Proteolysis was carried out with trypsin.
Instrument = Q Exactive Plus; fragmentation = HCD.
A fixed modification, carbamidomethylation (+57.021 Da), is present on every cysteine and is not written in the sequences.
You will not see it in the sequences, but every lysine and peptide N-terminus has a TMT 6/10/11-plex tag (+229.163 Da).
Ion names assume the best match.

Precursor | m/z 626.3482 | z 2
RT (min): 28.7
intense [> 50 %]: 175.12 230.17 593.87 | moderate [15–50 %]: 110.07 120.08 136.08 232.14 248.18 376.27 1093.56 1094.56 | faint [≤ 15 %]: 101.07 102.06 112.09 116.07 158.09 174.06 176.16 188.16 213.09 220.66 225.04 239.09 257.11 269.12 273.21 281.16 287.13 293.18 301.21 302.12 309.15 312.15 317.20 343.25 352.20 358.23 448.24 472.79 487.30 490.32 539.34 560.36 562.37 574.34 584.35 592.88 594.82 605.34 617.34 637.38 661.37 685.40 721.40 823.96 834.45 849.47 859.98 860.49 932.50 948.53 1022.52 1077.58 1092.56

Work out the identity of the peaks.
mz,ion
101.07,Q immonium
102.06,E immonium
112.09,R-NH3 immonium
120.08,F immonium
158.09,y1-NH3
175.12,y1
230.17,tag ion
287.13,y2-NH3
317.20,b1
487.30,b3
574.34,b4
617.34,parent-H2O++
721.40,b5
849.47,b6
948.53,b7
1077.58,b8

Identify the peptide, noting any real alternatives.
SGLSFQVER
ID confidence: confident, 99%

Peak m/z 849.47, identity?
The signal at m/z 849.47 is annotated b6: the first 6 residues (SGLSFQ), charge 1+.